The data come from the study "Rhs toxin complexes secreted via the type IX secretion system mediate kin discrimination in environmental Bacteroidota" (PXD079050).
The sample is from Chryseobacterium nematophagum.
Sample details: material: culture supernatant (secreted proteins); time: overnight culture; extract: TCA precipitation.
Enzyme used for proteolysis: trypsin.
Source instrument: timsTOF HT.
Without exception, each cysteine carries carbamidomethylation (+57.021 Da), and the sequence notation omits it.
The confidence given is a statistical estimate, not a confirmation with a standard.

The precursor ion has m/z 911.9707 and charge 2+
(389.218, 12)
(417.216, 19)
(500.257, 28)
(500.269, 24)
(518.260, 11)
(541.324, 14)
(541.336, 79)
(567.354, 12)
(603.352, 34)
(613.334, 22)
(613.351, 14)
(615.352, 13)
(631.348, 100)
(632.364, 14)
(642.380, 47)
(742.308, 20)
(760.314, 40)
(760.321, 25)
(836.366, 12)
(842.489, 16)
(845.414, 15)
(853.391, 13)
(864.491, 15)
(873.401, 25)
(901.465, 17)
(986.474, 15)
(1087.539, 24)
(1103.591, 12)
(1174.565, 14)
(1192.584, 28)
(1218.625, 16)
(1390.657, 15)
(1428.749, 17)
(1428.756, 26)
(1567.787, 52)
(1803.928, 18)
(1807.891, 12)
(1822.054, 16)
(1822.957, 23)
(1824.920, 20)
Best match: VM(+15.99)GITIPEIM(+15.99)TGDILTS (90%)
PTMs: oxidation on M2 and oxidation on M10
Chemical formula: C78H135N17O28S2
Matched intensity: 33%
Bond coverage: 6 of 16
Protein: 2,3-bisphosphoglycerate-independent phosphoglycerate mutase (gpmI, A0A3M7LCH8)
Residues whose order the peaks leave open: V1-I4, P7-I9, M10-T11, G12-D13, I14-S17
Interpreted peaks: y8 853.391 | y11 1192.584 | b4 417.216 | b5 518.260 | b6 631.348 | b11 1218.625 | b13 1390.657 | y11-H2O 1174.565 | b5-H2O 500.257 | b6-CH4SO 567.354 | b6-H2O 613.334 | a6 603.352